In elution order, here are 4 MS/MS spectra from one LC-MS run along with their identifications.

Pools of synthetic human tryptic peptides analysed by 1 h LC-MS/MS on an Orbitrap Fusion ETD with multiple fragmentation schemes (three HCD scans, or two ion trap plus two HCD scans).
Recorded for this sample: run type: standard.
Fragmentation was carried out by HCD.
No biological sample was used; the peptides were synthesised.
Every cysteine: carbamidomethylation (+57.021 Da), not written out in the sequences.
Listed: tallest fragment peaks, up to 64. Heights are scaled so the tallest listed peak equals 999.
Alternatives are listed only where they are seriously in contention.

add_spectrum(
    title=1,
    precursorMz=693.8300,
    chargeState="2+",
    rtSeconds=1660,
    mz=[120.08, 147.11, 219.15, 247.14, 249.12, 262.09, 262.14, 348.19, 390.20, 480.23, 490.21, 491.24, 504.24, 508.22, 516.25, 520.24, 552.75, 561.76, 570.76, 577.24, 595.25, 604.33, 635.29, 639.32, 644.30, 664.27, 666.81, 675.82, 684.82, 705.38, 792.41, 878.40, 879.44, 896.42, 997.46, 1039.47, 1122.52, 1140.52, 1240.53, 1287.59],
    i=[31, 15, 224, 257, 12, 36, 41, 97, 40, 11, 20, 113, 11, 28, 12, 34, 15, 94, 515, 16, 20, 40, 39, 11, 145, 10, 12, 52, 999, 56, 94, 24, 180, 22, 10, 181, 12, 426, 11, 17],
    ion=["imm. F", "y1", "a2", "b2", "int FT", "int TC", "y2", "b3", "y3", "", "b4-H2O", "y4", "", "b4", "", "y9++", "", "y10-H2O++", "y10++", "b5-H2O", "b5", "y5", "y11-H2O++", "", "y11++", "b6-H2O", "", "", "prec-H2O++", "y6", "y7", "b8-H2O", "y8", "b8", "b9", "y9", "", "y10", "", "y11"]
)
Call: VFTCSSTLTQDK (0.99)

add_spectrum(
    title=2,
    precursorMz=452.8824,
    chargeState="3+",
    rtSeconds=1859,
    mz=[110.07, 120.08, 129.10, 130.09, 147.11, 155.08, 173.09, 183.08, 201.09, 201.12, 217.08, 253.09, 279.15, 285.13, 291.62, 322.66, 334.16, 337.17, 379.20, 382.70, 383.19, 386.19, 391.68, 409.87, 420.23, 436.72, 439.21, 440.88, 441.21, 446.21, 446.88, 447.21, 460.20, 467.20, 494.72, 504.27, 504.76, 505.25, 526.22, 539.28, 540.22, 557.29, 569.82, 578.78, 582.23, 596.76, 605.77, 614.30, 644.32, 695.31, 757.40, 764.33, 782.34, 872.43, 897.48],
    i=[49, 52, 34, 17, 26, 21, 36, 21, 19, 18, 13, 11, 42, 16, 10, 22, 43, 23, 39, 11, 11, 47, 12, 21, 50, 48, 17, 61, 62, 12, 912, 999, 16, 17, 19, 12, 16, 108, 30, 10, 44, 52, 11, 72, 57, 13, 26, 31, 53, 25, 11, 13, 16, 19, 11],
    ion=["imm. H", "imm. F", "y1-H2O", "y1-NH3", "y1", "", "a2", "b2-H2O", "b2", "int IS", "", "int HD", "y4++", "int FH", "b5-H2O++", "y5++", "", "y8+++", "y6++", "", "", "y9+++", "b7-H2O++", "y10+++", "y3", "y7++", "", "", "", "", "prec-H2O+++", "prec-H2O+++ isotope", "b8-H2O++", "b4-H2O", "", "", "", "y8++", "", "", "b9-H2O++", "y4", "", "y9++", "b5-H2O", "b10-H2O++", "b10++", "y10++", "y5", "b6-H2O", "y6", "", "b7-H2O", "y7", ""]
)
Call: EAFHDISHCLK (0.99)

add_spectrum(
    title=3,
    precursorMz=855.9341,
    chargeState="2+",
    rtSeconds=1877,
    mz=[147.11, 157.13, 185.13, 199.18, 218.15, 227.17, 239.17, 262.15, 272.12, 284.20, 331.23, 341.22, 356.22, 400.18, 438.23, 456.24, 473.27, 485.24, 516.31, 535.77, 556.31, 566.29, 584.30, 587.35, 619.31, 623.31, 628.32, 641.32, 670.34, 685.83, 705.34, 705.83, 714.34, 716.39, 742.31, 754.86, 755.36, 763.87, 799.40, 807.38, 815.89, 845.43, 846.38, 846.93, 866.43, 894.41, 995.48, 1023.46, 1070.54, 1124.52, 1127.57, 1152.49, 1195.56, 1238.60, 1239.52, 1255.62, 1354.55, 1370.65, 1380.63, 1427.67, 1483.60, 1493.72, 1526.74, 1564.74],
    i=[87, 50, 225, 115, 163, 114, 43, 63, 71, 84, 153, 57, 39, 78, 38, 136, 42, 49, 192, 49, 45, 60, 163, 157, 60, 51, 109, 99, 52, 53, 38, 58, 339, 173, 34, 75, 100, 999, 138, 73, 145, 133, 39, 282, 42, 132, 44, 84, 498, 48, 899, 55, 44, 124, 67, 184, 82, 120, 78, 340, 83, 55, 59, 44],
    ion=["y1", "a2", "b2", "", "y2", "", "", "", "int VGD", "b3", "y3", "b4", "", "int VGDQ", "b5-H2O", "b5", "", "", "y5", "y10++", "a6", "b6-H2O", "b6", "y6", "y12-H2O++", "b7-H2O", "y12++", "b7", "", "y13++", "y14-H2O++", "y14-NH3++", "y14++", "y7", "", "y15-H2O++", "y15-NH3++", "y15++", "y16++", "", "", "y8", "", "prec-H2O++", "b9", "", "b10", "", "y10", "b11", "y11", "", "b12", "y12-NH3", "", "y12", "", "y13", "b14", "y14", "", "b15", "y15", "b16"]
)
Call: LAVGDQGPQEEAGQLAK (0.99)

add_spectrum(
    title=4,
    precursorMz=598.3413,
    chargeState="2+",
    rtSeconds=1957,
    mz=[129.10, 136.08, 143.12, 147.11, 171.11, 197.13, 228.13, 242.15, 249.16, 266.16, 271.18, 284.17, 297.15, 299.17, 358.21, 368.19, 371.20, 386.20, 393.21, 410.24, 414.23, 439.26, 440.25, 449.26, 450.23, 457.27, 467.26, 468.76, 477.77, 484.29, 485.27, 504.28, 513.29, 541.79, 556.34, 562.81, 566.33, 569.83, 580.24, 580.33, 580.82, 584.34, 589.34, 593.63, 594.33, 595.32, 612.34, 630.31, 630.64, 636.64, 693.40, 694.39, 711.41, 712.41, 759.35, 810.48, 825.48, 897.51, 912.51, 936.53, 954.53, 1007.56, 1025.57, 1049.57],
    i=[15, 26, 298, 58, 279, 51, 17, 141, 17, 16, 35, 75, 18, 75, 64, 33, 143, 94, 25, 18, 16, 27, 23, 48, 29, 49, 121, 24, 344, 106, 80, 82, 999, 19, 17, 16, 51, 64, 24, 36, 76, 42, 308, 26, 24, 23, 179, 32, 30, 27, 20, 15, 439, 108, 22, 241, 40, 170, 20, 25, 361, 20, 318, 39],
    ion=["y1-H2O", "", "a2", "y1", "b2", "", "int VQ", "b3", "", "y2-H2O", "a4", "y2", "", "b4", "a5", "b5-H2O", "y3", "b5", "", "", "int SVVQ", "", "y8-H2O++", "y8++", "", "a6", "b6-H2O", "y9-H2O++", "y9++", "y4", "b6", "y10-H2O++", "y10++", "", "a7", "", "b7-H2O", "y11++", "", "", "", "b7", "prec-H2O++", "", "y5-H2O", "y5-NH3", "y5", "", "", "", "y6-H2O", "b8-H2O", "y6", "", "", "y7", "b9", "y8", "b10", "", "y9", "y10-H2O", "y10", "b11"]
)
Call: GLAGSVVQLSHK (0.99)